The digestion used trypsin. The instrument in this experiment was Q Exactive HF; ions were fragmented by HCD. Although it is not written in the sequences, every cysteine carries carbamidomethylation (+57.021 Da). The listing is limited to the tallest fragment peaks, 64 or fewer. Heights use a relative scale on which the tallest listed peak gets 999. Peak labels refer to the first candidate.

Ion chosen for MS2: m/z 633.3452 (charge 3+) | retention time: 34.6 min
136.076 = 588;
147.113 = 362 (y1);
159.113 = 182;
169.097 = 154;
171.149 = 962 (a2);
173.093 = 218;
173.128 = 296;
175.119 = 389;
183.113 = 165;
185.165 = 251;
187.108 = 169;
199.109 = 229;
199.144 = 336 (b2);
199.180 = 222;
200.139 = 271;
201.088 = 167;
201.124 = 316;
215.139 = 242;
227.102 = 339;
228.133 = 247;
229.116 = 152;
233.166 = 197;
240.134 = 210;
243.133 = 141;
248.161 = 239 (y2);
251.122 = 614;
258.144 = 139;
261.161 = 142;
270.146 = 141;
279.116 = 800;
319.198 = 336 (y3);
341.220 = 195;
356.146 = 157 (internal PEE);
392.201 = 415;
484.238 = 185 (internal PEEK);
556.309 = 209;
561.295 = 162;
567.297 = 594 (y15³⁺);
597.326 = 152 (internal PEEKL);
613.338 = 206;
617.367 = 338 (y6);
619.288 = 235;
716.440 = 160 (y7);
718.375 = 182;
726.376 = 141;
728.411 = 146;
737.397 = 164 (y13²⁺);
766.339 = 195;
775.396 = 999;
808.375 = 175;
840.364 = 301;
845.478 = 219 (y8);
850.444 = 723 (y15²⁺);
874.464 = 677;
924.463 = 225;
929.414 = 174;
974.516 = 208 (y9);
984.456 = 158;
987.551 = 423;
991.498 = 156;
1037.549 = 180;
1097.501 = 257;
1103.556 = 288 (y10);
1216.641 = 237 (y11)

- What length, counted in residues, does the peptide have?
  Residues: 17.

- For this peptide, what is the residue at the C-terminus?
  K = lysine.

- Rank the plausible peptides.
  1. VVPEEKLEEEVNAIATK (99%)
Further peaks fit a co-eluting peptide: MFLVGVDNVGSK [z=2] - 279.12: b2, 392.20: b3, 718.38: y7, 775.40: y8, 874.46: y9, 987.55: y10